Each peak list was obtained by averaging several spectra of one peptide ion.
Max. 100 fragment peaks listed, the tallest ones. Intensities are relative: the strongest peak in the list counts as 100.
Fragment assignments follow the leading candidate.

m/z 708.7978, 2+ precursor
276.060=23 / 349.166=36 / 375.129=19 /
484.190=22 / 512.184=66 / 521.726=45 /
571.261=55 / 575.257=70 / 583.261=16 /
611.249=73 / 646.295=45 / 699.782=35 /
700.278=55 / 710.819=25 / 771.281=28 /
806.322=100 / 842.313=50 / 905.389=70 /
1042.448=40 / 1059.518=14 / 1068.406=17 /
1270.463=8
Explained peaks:
806.322: y_7
611.249: b_5
575.257: y_5
905.389: y_8
512.184: b_4
700.278: precursor-NH3++
571.261: y_10++
842.313: b_7
521.726: y_9++
646.295: y_6
1042.448: y_9
349.166: y_3
699.782: precursor-H2O++
771.281: b_6
276.060: b_2
484.190: a_4
375.129: b_3
1068.406: b_9
583.261: a_5
1270.463: b_11
Ranked matches: {"C(+57.02)DVHVC(+57.02)APESDK": "almost certain, 99%"}
Chemical formula: C56H89N17O22S2
Monoisotopic mass: 1415.5810 Da
Bond coverage: 8 of 11
Order not shown by the fragments: C1-D2, P8-E9, S10-D11

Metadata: This sample is of Zea mays origin. For these spectra the fragmentation method was CID.